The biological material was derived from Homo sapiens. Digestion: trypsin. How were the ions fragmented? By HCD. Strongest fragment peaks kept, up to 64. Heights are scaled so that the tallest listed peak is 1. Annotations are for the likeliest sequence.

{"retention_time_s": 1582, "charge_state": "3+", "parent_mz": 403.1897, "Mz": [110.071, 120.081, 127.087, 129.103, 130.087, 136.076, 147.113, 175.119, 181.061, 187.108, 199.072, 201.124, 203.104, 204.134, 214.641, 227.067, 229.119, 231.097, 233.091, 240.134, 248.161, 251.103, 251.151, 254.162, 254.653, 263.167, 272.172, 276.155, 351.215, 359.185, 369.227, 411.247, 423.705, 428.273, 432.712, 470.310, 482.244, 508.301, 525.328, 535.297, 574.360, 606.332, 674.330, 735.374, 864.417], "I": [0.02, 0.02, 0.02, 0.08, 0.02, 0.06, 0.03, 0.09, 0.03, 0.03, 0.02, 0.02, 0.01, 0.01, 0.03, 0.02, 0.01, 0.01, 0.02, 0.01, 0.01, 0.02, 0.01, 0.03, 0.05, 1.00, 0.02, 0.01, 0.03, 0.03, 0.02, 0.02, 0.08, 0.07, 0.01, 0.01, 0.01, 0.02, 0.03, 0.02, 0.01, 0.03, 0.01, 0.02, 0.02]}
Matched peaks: 147.113 is y(1) +K, 276.155 is y(2) +E, 535.297 is y(4) +MK, 606.332 is y(5) +A, 735.374 is y(6) +E, 864.417 is y(7) +E, 432.712 is y(7)(2+), 482.244 is y(8)(2+) +V, 129.103 is y(1)-H2O, 130.087 is y(1)-NH3, 359.185 is y(6)-H2O(2+), 423.705 is y(7)-H2O(2+), 227.067 is b(2)-H2O
ID: EDVEEAMKEK, probability 90%
PTMs: none | Molecular formula: C49H82N12O21S | Error: +2.9 ppm | Bond coverage: 7 of 9 | Source protein: Coiled-coil domain-containing protein 83 (CCDC83, Q8IWF9) | Organism: Homo sapiens | Precursor neutral mass: 1206.547 Da | Order not fixed by the main ion series: E1-D2, M7-K8